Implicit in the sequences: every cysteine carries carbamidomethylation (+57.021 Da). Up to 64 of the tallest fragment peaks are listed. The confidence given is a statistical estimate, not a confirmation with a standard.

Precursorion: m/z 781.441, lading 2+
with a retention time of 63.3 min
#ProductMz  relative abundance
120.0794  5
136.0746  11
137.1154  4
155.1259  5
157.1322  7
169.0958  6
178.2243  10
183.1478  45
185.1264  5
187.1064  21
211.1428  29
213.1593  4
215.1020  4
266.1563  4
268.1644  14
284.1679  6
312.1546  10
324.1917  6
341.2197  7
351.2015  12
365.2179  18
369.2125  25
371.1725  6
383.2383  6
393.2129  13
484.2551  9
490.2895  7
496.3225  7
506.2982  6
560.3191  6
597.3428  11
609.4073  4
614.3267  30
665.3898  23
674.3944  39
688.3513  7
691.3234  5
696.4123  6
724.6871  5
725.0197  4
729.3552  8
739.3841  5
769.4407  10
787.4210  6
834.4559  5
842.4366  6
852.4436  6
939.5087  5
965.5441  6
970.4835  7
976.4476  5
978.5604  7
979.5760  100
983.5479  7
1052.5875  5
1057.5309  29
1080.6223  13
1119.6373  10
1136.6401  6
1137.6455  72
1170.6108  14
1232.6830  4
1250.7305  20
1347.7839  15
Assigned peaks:
  137.1154 y1-H2O+
  155.1259 y1+
  183.1478 int(PL-CO)
  187.1064 a2+
  211.1428 int(PL)
  213.1593 int(IV)
  215.1020 b2+
  266.1563 y2-H2O+
  268.1644 int(PLG)
  284.1679 y2+
  312.1546 b3+
  369.2125 int(PLGT)
  371.1725 int(PLC)
  383.2383 y3+
  490.2895 y8++
  496.3225 y4+
  560.3191 y10-H2O++
  597.3428 int(PLCII)
  609.4073 y5+
  665.3898 y12-H2O++
  674.3944 y12++
  696.4123 int(PLCIIV)
  769.4407 y6+
  979.5760 y8+
  1080.6223 y9+
  1119.6373 y10-H2O+
  1137.6455 y10+
  1250.7305 y11+
  1347.7839 y12+
Possible sequences: {"DVPLGTPLCIIVEK[+8.0142]": "firm, 99%"}
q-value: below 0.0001
Taxon: Homo sapiens

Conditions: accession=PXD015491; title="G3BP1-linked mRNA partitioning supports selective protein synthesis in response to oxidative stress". Biological source: Homo sapiens. Sample conditions: strain: PC-3; material: cells; extract: streptavidin pull-down of APEX-biotinylated proteins; silac mix: light empty-vector APEX control and heavy APEX-G3BP1. Digestion of the proteins employed trypsin. Fragmentation by HCD; spectra measured on Orbitrap Fusion Lumos.